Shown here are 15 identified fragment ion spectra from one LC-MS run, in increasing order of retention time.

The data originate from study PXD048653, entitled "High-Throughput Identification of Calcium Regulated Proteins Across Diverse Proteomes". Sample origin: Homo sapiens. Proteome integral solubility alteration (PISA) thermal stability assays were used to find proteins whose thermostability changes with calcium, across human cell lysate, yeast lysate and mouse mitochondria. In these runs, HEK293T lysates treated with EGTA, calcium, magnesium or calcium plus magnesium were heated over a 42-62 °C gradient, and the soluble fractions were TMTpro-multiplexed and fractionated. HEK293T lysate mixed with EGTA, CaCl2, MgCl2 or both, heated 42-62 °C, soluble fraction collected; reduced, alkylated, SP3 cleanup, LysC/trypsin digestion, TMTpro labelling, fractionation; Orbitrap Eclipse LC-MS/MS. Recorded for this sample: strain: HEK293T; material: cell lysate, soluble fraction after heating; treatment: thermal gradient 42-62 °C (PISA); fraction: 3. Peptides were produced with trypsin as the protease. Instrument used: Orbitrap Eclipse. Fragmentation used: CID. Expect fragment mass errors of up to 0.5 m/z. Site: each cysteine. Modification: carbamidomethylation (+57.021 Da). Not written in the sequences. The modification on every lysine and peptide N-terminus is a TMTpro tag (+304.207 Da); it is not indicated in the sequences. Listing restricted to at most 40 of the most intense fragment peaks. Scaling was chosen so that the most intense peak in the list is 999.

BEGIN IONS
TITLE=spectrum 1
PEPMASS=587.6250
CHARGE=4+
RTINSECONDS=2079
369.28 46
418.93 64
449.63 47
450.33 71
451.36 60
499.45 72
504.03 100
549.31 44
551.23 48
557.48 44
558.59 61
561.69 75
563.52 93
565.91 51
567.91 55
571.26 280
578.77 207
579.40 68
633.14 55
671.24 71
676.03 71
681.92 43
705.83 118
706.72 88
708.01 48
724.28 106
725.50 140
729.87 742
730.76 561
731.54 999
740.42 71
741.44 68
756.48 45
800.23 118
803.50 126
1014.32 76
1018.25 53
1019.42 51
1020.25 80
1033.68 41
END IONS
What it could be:
1. KVGISQENKK | 90%
Mass error: -1.4 ppm
Fragment assignments: 369.28 b1²⁺; 504.03 b4²⁺; 676.03 b7²⁺; 724.28 b8-H2O²⁺ or b8-NH3²⁺; 756.48 y8²⁺

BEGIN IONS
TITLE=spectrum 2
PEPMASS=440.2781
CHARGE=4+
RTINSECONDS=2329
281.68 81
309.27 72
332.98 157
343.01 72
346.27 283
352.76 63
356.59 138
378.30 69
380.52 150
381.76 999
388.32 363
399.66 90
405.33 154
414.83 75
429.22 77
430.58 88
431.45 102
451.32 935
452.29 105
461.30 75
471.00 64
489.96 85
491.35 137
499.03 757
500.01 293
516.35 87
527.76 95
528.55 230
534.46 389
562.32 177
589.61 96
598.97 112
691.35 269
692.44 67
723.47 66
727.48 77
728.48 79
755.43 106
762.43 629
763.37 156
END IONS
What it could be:
1. DAAEAIKK | 99%
Mass error: -2.0 ppm
Fragment assignments: 346.27 b4²⁺; 356.59 y4³⁺; 381.76 b5²⁺; 429.22 b6-H2O²⁺; 451.32 y1; 452.29 y1+i; 491.35 b2; 499.03 y3²⁺; 534.46 y4²⁺; 562.32 b3; 598.97 y5²⁺; 691.35 b4; 692.44 b4+i; 762.43 b5; 763.37 b5+i

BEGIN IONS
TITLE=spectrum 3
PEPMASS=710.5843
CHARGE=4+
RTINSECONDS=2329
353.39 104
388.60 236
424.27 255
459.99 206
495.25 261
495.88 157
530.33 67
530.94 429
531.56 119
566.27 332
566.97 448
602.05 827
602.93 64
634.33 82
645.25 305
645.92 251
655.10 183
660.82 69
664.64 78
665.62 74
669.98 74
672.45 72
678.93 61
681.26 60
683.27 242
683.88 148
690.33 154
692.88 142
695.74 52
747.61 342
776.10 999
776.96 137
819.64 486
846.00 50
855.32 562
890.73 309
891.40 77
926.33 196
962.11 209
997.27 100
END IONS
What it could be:
1. GGGSAAAAAAAAASGGAGSDNSVEHSDYR | 90%
Mass error: -0.3 ppm
Fragment assignments: 353.39 b6²⁺; 424.27 b8²⁺; 459.99 b9²⁺; 495.25 b10²⁺; 530.94 b11²⁺; 602.05 b13²⁺; 634.33 b5; 645.25 b14²⁺; 655.10 y11²⁺; 747.61 y14²⁺; 776.10 y15²⁺; 819.64 y16²⁺; 846.00 y17-H2O²⁺; 855.32 y17²⁺; 890.73 y18²⁺; 926.33 y19²⁺; 997.27 y21²⁺

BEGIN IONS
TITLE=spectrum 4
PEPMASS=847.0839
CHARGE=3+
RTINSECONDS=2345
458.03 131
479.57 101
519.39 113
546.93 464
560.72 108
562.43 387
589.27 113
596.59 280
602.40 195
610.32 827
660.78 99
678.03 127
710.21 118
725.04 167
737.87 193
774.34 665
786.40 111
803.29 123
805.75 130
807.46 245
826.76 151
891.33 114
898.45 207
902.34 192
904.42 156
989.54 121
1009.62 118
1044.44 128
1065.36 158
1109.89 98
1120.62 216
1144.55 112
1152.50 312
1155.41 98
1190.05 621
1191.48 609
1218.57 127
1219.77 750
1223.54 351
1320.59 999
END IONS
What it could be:
1. ARPEAYQVPASYQPDEEER | 99%
Mass error: -0.5 ppm
Fragment assignments: 562.43 y4; 610.32 b8²⁺; 660.78 y11²⁺; 710.21 y12²⁺; 737.87 b11²⁺; 774.34 y6; 891.33 y15²⁺; 902.34 y7; 989.54 b15²⁺; 1065.36 y8; 1120.62 b7; 1152.50 y9; 1219.77 b8; 1223.54 y10; 1320.59 y11

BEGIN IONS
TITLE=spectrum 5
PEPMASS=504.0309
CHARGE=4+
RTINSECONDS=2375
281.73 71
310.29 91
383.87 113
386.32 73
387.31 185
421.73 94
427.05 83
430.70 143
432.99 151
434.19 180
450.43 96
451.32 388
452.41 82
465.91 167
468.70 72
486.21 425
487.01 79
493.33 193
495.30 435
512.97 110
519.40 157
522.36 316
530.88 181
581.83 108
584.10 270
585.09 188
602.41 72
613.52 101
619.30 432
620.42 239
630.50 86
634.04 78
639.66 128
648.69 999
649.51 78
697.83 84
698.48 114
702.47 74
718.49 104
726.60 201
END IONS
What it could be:
1. EQGVEEHETLLLRR | 99%
Mass error: -1.5 ppm
Fragment assignments: 281.73 b2²⁺; 386.32 y6²⁺; 434.19 b1; 519.40 y8²⁺; 584.10 y9²⁺; 602.41 b3-NH3; 619.30 b3; 648.69 y10²⁺; 697.83 y11²⁺; 718.49 b4; 726.60 y12²⁺

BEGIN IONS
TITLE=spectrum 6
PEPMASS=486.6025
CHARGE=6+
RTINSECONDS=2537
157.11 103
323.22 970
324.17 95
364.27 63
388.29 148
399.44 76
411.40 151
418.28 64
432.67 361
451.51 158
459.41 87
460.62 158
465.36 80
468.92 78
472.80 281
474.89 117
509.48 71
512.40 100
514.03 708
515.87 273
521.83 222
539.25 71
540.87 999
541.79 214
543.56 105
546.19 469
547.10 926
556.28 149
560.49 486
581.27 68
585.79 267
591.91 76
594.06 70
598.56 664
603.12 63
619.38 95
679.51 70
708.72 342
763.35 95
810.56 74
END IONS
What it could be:
1. ALSTGEKGFGYKGSCFHR | 90%
Mass error: -1.0 ppm
Fragment assignments: 459.41 y3; 472.80 y9³⁺; 521.83 y10³⁺; 540.87 y11³⁺; 598.56 y7²⁺; 619.38 y4; 708.72 y9²⁺; 763.35 y6; 810.56 y11²⁺

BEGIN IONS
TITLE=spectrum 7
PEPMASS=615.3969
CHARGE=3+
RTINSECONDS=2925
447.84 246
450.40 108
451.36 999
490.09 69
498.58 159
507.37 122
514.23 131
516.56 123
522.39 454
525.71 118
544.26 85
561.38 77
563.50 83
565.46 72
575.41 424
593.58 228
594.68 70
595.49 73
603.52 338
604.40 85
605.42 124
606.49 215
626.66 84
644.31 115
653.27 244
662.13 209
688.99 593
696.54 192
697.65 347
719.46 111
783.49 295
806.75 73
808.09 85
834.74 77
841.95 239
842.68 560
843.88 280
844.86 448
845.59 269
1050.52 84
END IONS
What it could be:
1. ANITLSGKK | 90%
Mass error: -1.3 ppm
Fragment assignments: 451.36 y1; 490.09 b2; 514.23 y4²⁺; 575.41 a3; 603.52 b3; 604.40 b3+i; 697.65 b8²⁺

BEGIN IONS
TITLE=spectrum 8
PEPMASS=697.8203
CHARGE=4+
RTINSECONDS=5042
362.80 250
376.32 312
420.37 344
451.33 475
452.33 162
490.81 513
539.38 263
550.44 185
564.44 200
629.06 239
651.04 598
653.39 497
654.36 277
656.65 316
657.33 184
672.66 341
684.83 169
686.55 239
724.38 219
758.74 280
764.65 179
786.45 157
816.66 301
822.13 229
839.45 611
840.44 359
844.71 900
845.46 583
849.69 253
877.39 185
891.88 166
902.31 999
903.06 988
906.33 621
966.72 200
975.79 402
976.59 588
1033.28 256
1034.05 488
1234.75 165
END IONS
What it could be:
1. AYNADFDGDEMNAHFPQSELGR | 90%
Mass error: +0.1 ppm
Fragment assignments: 362.80 b4²⁺; 376.32 b1; 539.38 b2; 651.04 y17³⁺; 653.39 b3; 654.36 b3+i; 684.83 y12-H2O²⁺; 724.38 b4; 758.74 y13²⁺ or b11-H2O²⁺; 786.45 y7; 839.45 b5; 840.44 b5+i; 844.71 y15²⁺; 902.31 y16²⁺; 966.72 y17-H2O²⁺; 975.79 y17²⁺; 1033.28 y18²⁺

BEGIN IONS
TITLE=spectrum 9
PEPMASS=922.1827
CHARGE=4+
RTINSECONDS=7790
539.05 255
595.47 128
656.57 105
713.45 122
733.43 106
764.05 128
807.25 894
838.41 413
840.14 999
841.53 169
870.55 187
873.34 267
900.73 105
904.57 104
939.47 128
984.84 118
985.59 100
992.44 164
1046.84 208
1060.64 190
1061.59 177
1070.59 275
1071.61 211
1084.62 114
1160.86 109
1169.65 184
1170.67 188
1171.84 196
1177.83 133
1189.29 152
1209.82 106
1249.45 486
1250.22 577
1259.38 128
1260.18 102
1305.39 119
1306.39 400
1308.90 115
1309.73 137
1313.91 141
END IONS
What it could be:
1. ECEDTHLGEEVDRNWNEVVTQQYLFDR | 90%
Mass error: -1.6 ppm
Fragment assignments: 539.05 b6²⁺; 595.47 b7²⁺; 713.45 y5; 764.05 b16³⁺; 838.41 b4; 840.14 b18³⁺; 841.53 y6; 939.47 b5; 984.84 y15²⁺; 1070.59 y8; 1071.61 y8+i; 1169.65 y9; 1209.82 b17²⁺; 1249.45 y20²⁺; 1250.22 b18-H2O²⁺; 1259.38 b18²⁺; 1308.90 b19²⁺

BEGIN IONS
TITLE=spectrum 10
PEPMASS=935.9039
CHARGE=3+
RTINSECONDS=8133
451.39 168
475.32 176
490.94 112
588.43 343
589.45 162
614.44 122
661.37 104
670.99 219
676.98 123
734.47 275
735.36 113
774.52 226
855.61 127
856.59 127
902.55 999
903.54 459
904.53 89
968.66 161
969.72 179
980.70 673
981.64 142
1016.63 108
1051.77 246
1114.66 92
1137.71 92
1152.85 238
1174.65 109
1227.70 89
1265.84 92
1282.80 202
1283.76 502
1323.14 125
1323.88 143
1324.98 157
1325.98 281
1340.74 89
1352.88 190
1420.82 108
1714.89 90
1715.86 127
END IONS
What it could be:
1. GNAGGIQPDLLISLTAPKK | 99%
Mass error: -1.7 ppm
Fragment assignments: 451.39 y1; 490.94 y3²⁺; 614.44 b10²⁺; 661.37 b5; 670.99 b11²⁺; 676.98 y7²⁺; 774.52 b6; 902.55 b7; 903.54 b7+i; 980.70 y3; 1016.63 y13²⁺; 1051.77 y4; 1114.66 b9; 1152.85 y5; 1227.70 b10; 1265.84 y6; 1340.74 b11; 1352.88 y7

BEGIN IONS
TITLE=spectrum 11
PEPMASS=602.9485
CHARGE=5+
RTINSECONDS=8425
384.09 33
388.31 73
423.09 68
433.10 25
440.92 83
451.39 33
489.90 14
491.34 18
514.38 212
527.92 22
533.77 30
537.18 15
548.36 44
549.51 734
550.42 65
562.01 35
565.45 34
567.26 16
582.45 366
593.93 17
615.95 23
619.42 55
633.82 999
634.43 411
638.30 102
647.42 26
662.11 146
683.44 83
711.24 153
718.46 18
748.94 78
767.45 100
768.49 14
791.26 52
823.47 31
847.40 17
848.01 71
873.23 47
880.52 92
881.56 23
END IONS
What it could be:
1. VSFELFADKVPKTAENFR | 90%
Mass error: -1.6 ppm
Fragment assignments: 440.92 b5²⁺; 491.34 b2; 514.38 b6²⁺; 565.45 y4; 633.82 y8²⁺; 638.30 b3; 662.11 y12³⁺; 683.44 y9²⁺; 711.24 y13³⁺; 767.45 b4; 768.49 b4+i; 823.47 b9²⁺; 873.23 b10²⁺; 880.52 b5; 881.56 b5+i

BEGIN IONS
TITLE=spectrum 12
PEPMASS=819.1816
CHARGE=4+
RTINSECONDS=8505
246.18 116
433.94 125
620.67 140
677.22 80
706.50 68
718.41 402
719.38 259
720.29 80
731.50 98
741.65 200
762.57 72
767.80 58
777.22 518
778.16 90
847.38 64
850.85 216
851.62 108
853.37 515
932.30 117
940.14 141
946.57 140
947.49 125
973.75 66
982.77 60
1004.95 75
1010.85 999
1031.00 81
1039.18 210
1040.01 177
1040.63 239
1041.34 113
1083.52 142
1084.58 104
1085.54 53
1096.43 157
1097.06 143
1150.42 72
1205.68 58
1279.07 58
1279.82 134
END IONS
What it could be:
1. KEPFELEAFYTNLHEVPYPDAR | 99%
Mass error: -0.9 ppm
Fragment assignments: 246.18 y2; 433.94 b2²⁺; 620.67 b5²⁺; 677.22 b6²⁺; 706.50 y12²⁺; 718.41 y6; 741.65 b7²⁺; 777.22 b8²⁺ or b14³⁺; 850.85 b9²⁺; 932.30 b10²⁺; 946.57 y8; 973.75 b11-H2O²⁺; 982.77 b11²⁺; 1031.00 b12-H2O²⁺ or b12-NH3²⁺; 1083.52 y9; 1084.58 y9+i; 1096.43 b13²⁺; 1279.07 b16²⁺

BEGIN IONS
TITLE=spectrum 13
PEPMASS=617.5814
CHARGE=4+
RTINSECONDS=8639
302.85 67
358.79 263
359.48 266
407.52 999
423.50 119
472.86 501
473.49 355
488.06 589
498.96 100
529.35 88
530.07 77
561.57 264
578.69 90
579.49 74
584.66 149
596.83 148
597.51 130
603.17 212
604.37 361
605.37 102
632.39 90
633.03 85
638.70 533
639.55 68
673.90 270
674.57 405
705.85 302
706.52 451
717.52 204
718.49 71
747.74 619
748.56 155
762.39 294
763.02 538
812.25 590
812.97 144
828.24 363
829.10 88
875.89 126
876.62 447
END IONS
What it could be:
1. GNQLQEFAAM(ox)LMPHQK | 99%
Mass error: -1.8 ppm
Fragment assignments: 302.85 b3²⁺; 358.79 y3²⁺; 407.52 y4²⁺; 472.86 y5²⁺; 498.96 y10³⁺; 529.35 y6²⁺; 596.83 b8²⁺; 603.17 y7²⁺; 604.37 b3; 605.37 b3+i; 632.39 b9²⁺; 638.70 y8²⁺; 673.90 y9²⁺; 705.85 b10²⁺; 717.52 b4; 718.49 b4+i; 747.74 y10²⁺; 762.39 b11²⁺; 812.25 y11²⁺; 828.24 b12²⁺; 875.89 y12²⁺; 876.62 b13²⁺

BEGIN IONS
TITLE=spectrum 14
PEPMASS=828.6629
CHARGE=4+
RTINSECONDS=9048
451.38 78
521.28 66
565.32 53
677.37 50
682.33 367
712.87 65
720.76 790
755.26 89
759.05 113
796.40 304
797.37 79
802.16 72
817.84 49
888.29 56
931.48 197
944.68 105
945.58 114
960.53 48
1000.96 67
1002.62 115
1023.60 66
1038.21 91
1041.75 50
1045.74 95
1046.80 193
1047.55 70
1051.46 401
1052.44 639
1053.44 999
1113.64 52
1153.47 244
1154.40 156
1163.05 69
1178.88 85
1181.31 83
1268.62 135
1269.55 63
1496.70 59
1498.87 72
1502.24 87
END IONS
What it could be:
1. TDCDIEDDRLAAMFREFTQQNK | 99%
Mass error: +0.5 ppm
Fragment assignments: 451.38 y1; 521.28 b2; 565.32 y2; 682.33 y14³⁺; 712.87 b9²⁺; 720.76 y15³⁺; 759.05 y16³⁺; 796.40 b4; 797.37 b4+i; 888.29 y12²⁺; 931.48 y20³⁺; 944.68 y13²⁺; 1153.47 b7; 1154.40 b7+i; 1268.62 b8; 1269.55 b8+i

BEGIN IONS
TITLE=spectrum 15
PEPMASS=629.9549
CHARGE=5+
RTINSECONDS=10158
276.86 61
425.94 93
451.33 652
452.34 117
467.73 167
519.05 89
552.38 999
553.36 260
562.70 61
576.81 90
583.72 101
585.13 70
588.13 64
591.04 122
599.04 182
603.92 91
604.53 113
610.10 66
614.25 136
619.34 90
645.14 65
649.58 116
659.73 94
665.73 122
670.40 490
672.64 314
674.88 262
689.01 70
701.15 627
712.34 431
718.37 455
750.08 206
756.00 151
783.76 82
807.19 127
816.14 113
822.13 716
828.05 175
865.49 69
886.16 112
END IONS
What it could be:
1. KIWCFGPDGTGPNILTDITK | 99%
Mass error: -2.6 ppm
Fragment assignments: 276.86 y2²⁺; 425.94 b2²⁺; 451.33 y1; 452.34 y1+i; 519.05 b3²⁺; 552.38 y2; 553.36 y2+i; 599.04 b4²⁺; 672.64 b5²⁺; 701.15 b6²⁺; 807.19 b8²⁺; 816.14 y13-H2O²⁺; 886.16 b10²⁺